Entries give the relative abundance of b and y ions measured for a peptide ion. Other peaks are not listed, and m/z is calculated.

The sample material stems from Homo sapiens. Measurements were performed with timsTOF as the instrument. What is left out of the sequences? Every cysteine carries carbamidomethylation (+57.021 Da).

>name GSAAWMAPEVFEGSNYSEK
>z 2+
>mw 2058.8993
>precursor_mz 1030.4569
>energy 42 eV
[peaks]
363.1874[211] "y3+"
473.2143[491] "b5+"
604.2548[825] "b6+"
675.2919[877] "b7+"
727.3257[456] "y6+"
772.3447[342] "b8+"
784.3472[456] "y7+"
913.3898[404] "y8+"
1000.4557[509] "b10+"
1060.4581[438] "y9+"
1276.5667[474] "b12+"
1385.6219[1000] "y12+"
1456.6591[526] "y13+"
1587.6996[254] "y14+"

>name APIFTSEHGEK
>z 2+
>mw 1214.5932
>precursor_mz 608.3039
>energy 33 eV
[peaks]
429.2496[273] "b4+"
470.2358[204] "y4+"
530.2973[237] "b5+"
599.2784[138] "y5+"
686.3104[283] "y6+"
787.3581[316] "y7+"
883.4308[184] "b8+"
934.4265[1000] "y8+"
940.4523[270] "b9+"
1047.5105[191] "y9+"
1069.4949[224] "b10+"
1144.5634[151] "y10+"

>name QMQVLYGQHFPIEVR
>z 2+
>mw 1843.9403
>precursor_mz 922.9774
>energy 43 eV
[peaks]
403.2299[510] "y3+"
487.2333[1000] "b4+"
600.3174[647] "b5+"
613.3668[726] "y5+"
760.4352[745] "y6+"
763.3807[676] "b6+"
897.4941[794] "y7+"
948.4608[373] "b8+"
1082.5741[618] "y9+"
1085.5197[412] "b9+"
1232.5881[245] "b10+"
1245.6375[471] "y10+"
1358.7216[774] "y11+"

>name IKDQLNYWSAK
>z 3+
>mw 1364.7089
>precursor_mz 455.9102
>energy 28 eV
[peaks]
218.1499[387] "y2+"
305.1819[374] "y3+"
357.2133[381] "b3+"
438.2347[645] "b7++"
485.2718[522] "b4+"
491.2613[419] "y4+"
598.3559[323] "b5+"
654.3246[581] "y5+"
712.3988[1000] "b6+"
768.3675[877] "y6+"
875.4622[697] "b7+"

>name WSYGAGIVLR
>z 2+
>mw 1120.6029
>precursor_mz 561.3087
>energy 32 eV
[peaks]
387.2714[151] "y3+"
500.3555[169] "y4+"
557.3770[202] "y5+"
565.2405[154] "b5+"
628.4141[271] "y6+"
685.4355[575] "y7+"
848.4988[1000] "y8+"
935.5309[262] "y9+"

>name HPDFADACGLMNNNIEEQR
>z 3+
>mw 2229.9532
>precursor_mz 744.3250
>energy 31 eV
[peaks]
303.1775[486] "y2+"
432.2201[780] "y3+"
508.7414[844] "y8++"
542.7295[826] "b10++"
561.2627[550] "y4+"
674.3468[798] "y5+"
754.3155[991] "b7+"
835.8561[1000] "b15++"
971.3676[890] "b9+"
1016.4756[239] "y8+"
1084.4517[321] "b10+"
1147.5160[459] "y9+"